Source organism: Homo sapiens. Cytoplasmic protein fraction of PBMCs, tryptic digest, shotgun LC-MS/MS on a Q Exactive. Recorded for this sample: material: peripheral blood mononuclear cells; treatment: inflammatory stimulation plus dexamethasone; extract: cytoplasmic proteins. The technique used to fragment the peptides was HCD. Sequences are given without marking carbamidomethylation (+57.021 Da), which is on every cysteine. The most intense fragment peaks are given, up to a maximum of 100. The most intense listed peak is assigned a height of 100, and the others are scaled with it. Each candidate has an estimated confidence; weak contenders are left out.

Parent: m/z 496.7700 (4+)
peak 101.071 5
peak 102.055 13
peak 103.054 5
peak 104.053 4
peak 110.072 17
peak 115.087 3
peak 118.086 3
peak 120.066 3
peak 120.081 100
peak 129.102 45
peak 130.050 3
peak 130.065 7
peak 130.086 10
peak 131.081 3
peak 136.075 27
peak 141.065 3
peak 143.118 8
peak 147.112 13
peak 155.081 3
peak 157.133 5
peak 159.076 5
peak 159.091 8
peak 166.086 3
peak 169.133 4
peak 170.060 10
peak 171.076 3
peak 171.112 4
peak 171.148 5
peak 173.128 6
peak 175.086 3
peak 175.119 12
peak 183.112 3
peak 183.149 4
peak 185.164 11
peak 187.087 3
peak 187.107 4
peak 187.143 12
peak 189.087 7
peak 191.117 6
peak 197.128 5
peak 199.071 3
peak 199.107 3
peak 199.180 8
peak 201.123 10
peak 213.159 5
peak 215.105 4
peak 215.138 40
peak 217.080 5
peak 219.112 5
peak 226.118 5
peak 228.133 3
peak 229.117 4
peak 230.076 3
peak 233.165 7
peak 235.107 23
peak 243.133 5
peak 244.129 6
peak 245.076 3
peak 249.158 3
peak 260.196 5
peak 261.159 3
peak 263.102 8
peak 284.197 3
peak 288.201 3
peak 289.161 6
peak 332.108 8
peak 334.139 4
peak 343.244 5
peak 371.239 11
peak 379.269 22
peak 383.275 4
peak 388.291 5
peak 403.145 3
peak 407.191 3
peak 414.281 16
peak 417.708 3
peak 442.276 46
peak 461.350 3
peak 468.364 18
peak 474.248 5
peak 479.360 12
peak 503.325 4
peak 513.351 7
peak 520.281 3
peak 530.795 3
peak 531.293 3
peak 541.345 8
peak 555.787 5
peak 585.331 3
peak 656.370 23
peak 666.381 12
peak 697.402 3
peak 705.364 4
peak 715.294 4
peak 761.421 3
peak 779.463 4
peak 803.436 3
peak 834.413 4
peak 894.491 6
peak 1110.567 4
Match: RTIAVDFASEDIYDKIK
ID confidence: fairly high
Chemical formula: C89H142N22O29; Calculated mass: 1983.0313 Da; Mass error: +9.9 ppm; Share of listed intensity explained: 46%; Cleavages seen: 12 of 16; Precursor neutral mass: 1983.051 Da; Stretches of unproven order: R1-I3, S9-E10, Y13-D14
Explained peaks:
- E immonium, 102.06
- F immonium, 120.08
- y1-H2O, 129.10
- y1-NH3, 130.09
- Y immonium, 136.08
- y1, 147.11
- y2, 260.20
- int IAV, 284.20
- int SED, 332.11
- int DFA, 334.14
- a3, 343.24
- b3, 371.24
- y3, 388.29
- int ASED, 403.15
- int YDK, 407.19
- a4, 414.28
- b4, 442.28
- a5, 513.35
- b5, 541.35
- y9++, 555.79
- b6, 656.37
- y5, 666.38
- y6, 779.46
- b7, 803.44
- y7, 894.49
- y9, 1110.57